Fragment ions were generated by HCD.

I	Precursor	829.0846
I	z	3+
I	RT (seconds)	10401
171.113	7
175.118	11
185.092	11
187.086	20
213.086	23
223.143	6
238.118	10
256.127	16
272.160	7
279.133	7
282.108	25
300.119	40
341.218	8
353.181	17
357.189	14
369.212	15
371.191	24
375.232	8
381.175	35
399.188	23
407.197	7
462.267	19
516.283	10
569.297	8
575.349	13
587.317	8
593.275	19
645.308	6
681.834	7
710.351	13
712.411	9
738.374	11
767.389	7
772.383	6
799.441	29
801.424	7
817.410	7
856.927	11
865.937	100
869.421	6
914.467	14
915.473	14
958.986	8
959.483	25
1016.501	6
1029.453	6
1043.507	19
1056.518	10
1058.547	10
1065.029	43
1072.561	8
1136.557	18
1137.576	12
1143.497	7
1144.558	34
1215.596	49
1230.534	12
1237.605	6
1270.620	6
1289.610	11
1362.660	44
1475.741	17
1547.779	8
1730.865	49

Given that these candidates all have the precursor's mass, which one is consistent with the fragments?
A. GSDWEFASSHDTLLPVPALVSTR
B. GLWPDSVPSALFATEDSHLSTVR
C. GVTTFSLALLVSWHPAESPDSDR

Select B (GLWPDSVPSALFATEDSHLSTVR). Matching b and y ions: 3 for A, 23 for B and 1 for C.

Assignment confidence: 99%
What each peak is: y16++ (865.937), y16 (1730.865), y11 (1215.596), y12 (1362.660), y20++ (1065.029), int PDS (300.119), y10 (1144.558), y7 (799.441), int PDS-H2O (282.108), int SVPS (371.191), int PD (213.086), int PDSV (399.188), y9 (1043.507), y4 (462.267), y13 (1475.741), int PSA (256.127), int PSAL (369.212), y17++ (915.473), b3 (357.189), y8 (914.467), y5 (575.349), y20+++ (710.351), int PS (185.092), y13++ (738.374), y16-H2O++ (856.927), y1 (175.118), int PSA-H2O (238.118), int PSALF (516.283), y20-NH3++ (1056.518), y6 (712.411), y18++ (958.986), int PSALFA (587.317), y3 (375.232), int SAL (272.160), y12++ (681.834), y15++ (817.410), b2 (171.113), y21+++ (772.383), y19++ (1016.501)